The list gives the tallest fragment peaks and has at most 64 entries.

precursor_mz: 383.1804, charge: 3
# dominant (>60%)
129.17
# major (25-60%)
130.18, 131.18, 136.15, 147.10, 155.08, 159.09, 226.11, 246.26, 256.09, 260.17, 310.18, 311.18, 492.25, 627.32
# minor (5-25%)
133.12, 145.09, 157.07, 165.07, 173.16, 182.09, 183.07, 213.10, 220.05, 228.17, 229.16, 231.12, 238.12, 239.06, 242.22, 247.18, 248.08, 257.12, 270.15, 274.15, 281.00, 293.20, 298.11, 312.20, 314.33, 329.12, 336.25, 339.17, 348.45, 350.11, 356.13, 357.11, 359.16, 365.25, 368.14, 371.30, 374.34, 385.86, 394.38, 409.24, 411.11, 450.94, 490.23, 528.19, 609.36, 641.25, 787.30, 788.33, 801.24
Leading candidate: SC(+57.02)LC(+57.02)HTEIK
Assignment confidence: very strong
Modified residues: carbamidomethylation on C2 and carbamidomethylation on C4
Molecular formula: C46H78N14O16S2
Intensity explained: 30%
Cleavages seen: 6 of 8
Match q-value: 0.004
Measured neutral mass: 1146.519 Da
Cleavage: one end was not made by the enzyme
Interpreted peaks:
129.17,y1-H2O
147.10,y1
220.05,a2
248.08,b2
260.17,y2
314.33,y5 2+
371.30,b6-H2O 2+ or y3-H2O
394.38,y6 2+
450.94,y7 2+
490.23,y4
492.25,b8-H2O 2+
627.32,y5
787.30,y6
788.33,y6 isotope

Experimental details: Species of origin: Sus scrofa domesticus. Extracellular vesicles isolated by differential ultracentrifugation and 0.22 µm filtration; lysed in 8 M urea, trypsin digested; nano-LC C18 75 min gradient on UltiMate 3000 coupled to Orbitrap Fusion Lumos, positive mode, data-dependent acquisition. The sample: strain: Duroc; material: seminal plasma extracellular vesicles; method: nano-LC C18, Orbitrap Fusion Lumos, positive mode, data-dependent acquisition. The protease used was trypsin. Fragmentation used: HCD. MS2 resolution: low (0.5 m/z tolerance).